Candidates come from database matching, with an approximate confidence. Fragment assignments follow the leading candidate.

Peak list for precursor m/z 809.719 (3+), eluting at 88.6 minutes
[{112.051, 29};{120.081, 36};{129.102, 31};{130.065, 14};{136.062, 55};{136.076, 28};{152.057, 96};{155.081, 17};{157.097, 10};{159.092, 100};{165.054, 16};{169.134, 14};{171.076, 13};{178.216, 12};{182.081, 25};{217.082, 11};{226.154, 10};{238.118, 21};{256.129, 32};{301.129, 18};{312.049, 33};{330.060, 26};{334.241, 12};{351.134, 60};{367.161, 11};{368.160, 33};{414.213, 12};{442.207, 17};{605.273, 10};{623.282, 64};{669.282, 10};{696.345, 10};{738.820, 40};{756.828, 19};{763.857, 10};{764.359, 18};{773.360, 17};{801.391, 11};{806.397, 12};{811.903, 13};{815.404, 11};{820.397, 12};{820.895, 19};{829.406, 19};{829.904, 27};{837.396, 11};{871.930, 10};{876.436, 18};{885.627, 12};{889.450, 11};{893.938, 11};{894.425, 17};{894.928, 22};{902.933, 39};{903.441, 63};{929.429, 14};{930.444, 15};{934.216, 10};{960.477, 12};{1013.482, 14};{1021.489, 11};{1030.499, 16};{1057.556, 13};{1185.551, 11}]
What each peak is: 182.081 -> y1 +Y; 368.160 -> y2 +W; 623.282 -> y5 +PGT; 1185.551 -> y10; 301.129 -> b2 +YH; 876.436 -> b7; 829.406 -> b15++; 902.933 -> b16++ +F; 1030.499 -> b19++ +PGT; 605.273 -> y5-H2O; 763.857 -> b14-H2O++; 820.397 -> b15-H2O++; 820.895 -> b15-NH3++; 893.938 -> b16-H2O++; 894.425 -> b16-NH3++; 1021.489 -> b19-H2O++; 238.118 -> PGT-H2O internal; 256.129 -> PGT internal; 367.161 -> PPGD internal; 442.207 -> PGTW internal; 120.081 -> imm. F; 136.076 -> imm. Y; 159.092 -> imm. W; 764.359 -> b14-H2O++ isotope; 829.904 -> b15++ isotope; 894.928 -> b16-NH3++ isotope; 903.441 -> b16++ isotope
Interpretation: YHKVNFSPPGDTNSLFPGTWY
Assignment confidence: probable
Competing matches: none
Mods: none; Molecular formula: C115H155N27O32; Share of listed intensity explained: 49%; Cleavages seen: 7 of 20; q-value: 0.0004; Organism: Homo sapiens; Precursor neutral mass: 2426.135 Da

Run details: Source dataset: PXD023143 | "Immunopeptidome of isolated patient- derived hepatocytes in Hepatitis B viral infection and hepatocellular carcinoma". The sample was obtained from Homo sapiens. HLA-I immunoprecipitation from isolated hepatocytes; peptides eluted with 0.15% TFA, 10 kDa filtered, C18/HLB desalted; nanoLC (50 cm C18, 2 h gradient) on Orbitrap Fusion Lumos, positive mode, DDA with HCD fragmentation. Experimental condition: extract: HLA-I bound peptides (immunoprecipitation). No protease step here; the peptides were measured undigested. Note that the data were acquired on Orbitrap Fusion Lumos with HCD fragmentation.